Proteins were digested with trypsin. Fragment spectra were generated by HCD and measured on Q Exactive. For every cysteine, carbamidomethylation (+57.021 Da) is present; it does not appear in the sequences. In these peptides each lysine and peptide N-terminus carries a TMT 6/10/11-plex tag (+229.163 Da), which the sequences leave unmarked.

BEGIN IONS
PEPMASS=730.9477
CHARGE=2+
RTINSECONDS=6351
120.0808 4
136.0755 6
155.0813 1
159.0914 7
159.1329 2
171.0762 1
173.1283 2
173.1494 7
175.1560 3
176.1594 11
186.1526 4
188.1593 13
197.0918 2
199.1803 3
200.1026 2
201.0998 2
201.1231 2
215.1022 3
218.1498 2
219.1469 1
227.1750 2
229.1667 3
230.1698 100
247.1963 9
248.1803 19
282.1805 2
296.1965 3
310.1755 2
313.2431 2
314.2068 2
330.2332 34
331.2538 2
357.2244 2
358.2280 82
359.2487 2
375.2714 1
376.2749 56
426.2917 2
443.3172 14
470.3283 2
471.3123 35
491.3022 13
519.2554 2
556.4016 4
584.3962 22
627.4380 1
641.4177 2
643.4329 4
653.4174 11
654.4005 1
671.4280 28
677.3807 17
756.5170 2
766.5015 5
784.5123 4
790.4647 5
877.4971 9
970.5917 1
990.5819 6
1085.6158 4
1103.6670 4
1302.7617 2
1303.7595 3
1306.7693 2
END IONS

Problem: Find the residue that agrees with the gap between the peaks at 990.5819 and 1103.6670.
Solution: The residue mass of leucine or isoleucine (L/I) is 113.0841, which matches the gap of 113.0851.

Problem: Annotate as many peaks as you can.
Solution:
159.0914: imm(W)
173.1283: LS-CO internal
199.1803: IL-CO internal
201.1231: LS internal
227.1750: IL internal
230.1698: cleaved tag
296.1965: ILS-H2O internal
314.2068: ILS internal
330.2332: a1
358.2280: b1
359.2487: y1-NH3
376.2749: y1
443.3172: a2
471.3123: b2
491.3022: y2
556.4016: a3
584.3962: b3
643.4329: a4
653.4174: b4-H2O
654.4005: b4-NH3
671.4280: b4
677.3807: y3
756.5170: a5
766.5015: b5-H2O
784.5123: b5
790.4647: y4
877.4971: y5
970.5917: b6
990.5819: y6
1085.6158: b7
1103.6670: y7

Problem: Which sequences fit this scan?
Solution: QILSIWDK
Certainty: secure
Other candidates: none close